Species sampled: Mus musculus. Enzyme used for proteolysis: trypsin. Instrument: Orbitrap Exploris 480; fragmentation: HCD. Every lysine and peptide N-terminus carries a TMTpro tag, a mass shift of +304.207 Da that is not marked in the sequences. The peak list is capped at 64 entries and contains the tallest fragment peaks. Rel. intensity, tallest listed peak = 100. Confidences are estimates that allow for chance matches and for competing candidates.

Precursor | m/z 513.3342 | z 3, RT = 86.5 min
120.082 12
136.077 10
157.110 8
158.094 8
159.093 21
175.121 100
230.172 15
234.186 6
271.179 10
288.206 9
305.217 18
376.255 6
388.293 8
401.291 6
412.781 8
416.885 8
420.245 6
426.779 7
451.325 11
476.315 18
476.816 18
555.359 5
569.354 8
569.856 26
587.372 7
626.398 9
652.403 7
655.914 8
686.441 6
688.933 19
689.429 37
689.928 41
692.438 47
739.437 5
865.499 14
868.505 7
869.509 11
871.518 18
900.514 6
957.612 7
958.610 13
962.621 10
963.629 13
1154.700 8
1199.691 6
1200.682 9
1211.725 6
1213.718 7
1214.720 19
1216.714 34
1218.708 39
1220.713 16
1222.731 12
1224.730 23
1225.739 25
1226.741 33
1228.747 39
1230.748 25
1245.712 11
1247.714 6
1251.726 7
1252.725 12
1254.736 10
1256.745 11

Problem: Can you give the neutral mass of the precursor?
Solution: 1536.981 Da, calculated as (m/z − 1.00728) × 3.

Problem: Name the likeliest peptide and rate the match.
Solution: DKVWLLR 0.99

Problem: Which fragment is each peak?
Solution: [(175.121, "y1"), (288.206, "y2"), (401.291, "y3"), (587.372, "y4"), (686.441, "y5"), (420.245, "b1"), (426.779, "b2(2+)"), (476.315, "b3(2+)"), (569.354, "b4(2+)"), (157.110, "y1-18"), (158.094, "y1-17"), (271.179, "y2-17"), (159.093, "imm. W"), (305.217, "cleaved tag"), (476.816, "b3(2+) iso1")]